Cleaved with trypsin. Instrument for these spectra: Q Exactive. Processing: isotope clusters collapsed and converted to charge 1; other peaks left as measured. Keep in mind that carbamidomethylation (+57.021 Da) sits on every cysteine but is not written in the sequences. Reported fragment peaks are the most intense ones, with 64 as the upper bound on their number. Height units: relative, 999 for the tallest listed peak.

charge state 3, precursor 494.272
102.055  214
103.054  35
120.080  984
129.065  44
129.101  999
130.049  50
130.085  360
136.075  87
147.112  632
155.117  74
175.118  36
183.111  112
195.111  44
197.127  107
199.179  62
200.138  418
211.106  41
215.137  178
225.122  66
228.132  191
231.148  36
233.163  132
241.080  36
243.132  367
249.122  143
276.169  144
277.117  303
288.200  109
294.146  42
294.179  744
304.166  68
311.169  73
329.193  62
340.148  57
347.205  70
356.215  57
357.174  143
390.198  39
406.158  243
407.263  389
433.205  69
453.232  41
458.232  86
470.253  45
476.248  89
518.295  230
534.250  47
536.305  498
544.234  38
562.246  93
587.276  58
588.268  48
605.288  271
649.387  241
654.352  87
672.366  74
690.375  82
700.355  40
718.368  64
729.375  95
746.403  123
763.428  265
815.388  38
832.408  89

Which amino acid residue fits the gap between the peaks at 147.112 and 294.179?
Gap: 147.067 | Match: phenylalanine (F) | Residue mass: 147.068

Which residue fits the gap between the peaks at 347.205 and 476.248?
The distance between the peaks is 129.043, which fits the residue mass of glutamate (E), 129.043.

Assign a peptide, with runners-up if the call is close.
AKFEELNIELFK [99%]

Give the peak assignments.
102.06 → E immonium
120.08 → F immonium
129.10 → y1-H2O
130.09 → y1-NH3
147.11 → y1
183.11 → b2-NH3
200.14 → b2
215.14 → int. EL-CO
225.12 → int. EL-H2O
228.13 → int. LN
243.13 → int. EL
249.12 → int. FE-CO
276.17 → y2-H2O
277.12 → int. FE
294.15 → b5-H2O^2
294.18 → y2
329.19 → b3-H2O
347.21 → b3
356.22 → int. IEL
357.17 → int. ELN
390.20 → int. ELF
406.16 → int. FEE
407.26 → y3
458.23 → b4-H2O
476.25 → b4
518.30 → y4-H2O
534.25 → int. KFEE
536.31 → y4
587.28 → b5-H2O
588.27 → b5-NH3
605.29 → b5
649.39 → y5
690.38 → a6
700.36 → b6-H2O
718.37 → b6
746.40 → y6-NH3
763.43 → y6
815.39 → b7-NH3
832.41 → b7

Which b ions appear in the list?
b2, b3, b4, b5, b6 and b7.